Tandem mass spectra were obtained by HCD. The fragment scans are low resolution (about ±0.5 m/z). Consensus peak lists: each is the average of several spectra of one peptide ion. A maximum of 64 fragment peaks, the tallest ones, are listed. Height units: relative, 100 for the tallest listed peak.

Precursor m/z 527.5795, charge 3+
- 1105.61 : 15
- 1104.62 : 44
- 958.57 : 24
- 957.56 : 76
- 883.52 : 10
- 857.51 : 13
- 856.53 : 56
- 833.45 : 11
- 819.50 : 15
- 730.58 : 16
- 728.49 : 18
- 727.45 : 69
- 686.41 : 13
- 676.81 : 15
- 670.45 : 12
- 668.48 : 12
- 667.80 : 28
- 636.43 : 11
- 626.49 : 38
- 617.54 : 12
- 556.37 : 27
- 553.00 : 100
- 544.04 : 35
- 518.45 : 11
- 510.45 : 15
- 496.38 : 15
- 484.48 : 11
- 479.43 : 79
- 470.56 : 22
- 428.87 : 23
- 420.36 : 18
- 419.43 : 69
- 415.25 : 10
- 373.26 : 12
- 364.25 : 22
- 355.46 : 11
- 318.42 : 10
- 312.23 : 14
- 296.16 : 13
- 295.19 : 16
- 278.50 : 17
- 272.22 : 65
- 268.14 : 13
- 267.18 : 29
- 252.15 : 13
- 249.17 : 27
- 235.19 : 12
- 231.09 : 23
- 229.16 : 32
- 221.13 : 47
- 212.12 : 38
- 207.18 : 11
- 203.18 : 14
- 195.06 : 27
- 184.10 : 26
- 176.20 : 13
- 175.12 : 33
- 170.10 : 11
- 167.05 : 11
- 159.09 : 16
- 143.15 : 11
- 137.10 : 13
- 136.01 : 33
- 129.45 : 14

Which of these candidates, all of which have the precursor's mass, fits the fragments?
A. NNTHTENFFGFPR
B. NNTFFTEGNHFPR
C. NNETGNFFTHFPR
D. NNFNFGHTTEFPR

B, which is NNTFFTEGNHFPR.

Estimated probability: 0.99
Labelled peaks: y1 (175.12), b2-NH3 (212.12), b2 (229.16), y2 (272.22), b3-H2O (312.23), y6²⁺ (364.25), y3 (419.43), y3+i (420.36), y7²⁺ (428.87), y8²⁺ (479.43), y9²⁺ (553.00), y4 (556.37), y10-H2O²⁺ (617.54), y10²⁺ (626.49), y5 (670.45), y11²⁺ (676.81), y6 (727.45), y6+i (728.49), y7 (856.53), y7+i (857.51), y8 (957.56), y8+i (958.57), y9 (1104.62), y9+i (1105.61)